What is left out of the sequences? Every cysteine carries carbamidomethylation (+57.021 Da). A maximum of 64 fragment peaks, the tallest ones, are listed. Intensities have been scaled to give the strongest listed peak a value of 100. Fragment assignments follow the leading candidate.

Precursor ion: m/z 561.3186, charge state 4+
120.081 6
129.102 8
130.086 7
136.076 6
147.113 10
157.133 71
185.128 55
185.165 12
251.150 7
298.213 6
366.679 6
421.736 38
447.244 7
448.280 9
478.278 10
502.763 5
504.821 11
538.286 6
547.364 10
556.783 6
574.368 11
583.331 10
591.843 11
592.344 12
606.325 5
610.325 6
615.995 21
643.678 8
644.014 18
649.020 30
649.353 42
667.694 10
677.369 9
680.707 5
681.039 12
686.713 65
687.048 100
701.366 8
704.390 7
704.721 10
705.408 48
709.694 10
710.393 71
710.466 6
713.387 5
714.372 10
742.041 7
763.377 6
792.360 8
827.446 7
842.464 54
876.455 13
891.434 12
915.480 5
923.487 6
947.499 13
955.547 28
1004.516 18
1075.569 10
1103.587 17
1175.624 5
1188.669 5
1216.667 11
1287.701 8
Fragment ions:
147.113: y1
574.368: y5
705.408: y6
842.464: y7
421.736: y7(2+)
955.547: y8
478.278: y8(2+)
591.843: y10(2+)
649.353: y11(2+)
923.487: y15(2+)
615.995: y15(3+)
649.020: y16(3+)
686.713: y17(3+)
710.393: y18(3+)
185.128: b2
298.213: b3
1287.701: b11
129.102: y1-H2O
130.086: y1-NH3
583.331: y10-NH3(2+)
157.133: a2
251.150: int LH
136.076: imm. Y
592.344: y10(2+) 13C
687.048: y17(3+) 13C
Best match: LALVTRQYDQVLHMVRTAK
Estimated confidence: confident
Mods: none
Formula: C99H168N30O27S
Calculated monoisotopic mass: 2241.2416 Da
Mass error: +1.6 ppm
Source protein: Coatomer subunit alpha (LOC113495443, A0A7E5VNQ1)
Location: 613-631
Organism: Trichoplusia ni
Precursor neutral mass: 2241.245 Da
Stretches of unproven order: T5-Y8, Q10-V11, V15-A18

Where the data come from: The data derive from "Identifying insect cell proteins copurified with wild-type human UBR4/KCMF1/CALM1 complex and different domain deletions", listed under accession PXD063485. Species: Trichoplusia ni. Digestion enzyme: trypsin. Setup: Orbitrap Exploris 480, HCD.